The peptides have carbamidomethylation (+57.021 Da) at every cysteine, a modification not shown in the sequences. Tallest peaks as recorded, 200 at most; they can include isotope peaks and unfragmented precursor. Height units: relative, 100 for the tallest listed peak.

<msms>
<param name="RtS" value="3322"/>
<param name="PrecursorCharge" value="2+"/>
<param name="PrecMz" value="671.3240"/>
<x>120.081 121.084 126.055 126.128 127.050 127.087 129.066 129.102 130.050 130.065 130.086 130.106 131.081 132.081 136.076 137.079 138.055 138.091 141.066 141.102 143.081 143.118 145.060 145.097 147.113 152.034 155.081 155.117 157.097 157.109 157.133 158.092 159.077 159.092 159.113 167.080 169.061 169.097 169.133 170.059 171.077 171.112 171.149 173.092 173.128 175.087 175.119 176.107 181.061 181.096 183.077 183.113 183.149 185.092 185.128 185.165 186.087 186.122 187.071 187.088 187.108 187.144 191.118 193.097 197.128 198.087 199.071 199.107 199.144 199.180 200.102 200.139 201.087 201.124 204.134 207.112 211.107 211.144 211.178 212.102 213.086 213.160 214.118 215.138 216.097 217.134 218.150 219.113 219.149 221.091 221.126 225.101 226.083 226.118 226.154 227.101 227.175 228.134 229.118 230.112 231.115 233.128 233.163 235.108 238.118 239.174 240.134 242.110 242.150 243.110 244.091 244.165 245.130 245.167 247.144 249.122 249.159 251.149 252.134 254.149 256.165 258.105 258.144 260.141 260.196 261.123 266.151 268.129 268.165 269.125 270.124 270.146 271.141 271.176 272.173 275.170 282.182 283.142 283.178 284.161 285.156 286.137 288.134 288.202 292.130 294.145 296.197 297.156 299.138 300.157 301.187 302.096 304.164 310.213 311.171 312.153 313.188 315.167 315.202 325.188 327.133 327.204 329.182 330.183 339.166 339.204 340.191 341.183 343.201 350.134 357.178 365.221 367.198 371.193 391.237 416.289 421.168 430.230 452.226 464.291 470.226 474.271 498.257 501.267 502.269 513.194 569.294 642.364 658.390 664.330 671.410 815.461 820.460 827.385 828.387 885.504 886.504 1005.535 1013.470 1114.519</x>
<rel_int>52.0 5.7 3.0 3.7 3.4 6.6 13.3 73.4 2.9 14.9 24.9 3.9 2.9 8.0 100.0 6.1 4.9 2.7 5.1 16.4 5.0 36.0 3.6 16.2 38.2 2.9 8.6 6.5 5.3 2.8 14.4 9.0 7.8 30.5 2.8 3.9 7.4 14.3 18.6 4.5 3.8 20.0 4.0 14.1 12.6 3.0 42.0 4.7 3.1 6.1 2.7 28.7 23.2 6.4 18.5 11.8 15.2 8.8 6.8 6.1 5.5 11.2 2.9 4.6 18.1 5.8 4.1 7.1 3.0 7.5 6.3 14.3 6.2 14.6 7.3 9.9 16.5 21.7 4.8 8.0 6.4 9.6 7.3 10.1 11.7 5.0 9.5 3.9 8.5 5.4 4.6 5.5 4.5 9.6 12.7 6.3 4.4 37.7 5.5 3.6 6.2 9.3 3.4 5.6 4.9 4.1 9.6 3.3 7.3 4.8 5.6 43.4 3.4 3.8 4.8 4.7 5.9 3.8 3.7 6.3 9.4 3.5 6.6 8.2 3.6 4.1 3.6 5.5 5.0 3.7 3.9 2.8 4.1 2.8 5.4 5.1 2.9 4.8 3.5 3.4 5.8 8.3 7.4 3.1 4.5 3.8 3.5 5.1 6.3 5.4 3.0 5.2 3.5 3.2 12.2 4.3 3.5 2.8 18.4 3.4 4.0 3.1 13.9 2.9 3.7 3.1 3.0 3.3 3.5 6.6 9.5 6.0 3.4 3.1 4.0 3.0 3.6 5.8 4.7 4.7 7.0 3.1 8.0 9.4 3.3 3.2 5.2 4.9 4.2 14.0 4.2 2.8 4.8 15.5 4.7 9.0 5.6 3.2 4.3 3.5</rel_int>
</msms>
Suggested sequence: LNTWYYADAPK - 99%
Mods: none
Molecular formula: C64H88N14O18
Precursor mass error: -5.0 ppm
Explained intensity: 30%
Order taken from the database: L1-N2
Identified fragments: 129.10 y1-H2O | 130.09 y1-NH3 | 136.08 imm. Y | 137.08 imm. Y 13C | 147.11 y1 | 159.09 imm. W | 200.14 a2 | 211.11 b2-NH3 | 226.15 y2-H2O | 228.13 b2 | 244.17 y2 | 245.17 y2 13C | 301.19 a3 | 311.17 b3-H2O | 312.15 b3-NH3 | 315.20 y3 | 329.18 b3 | 330.18 b3 13C | 350.13 internal YAD | 421.17 internal YADA | 430.23 y4 | 501.27 y5 | 502.27 y5 13C | 513.19 internal YYAD | 664.33 y6 | 827.39 y7 | 828.39 y7 13C | 1013.47 y8 | 1114.52 y9

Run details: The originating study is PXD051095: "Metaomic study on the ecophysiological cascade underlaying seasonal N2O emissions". Sample details: organism: wastewater treatment plant microbial community; extract: total protein, tryptic peptides. Peptides were produced with trypsin as the protease. Setup: Q Exactive Plus, HCD.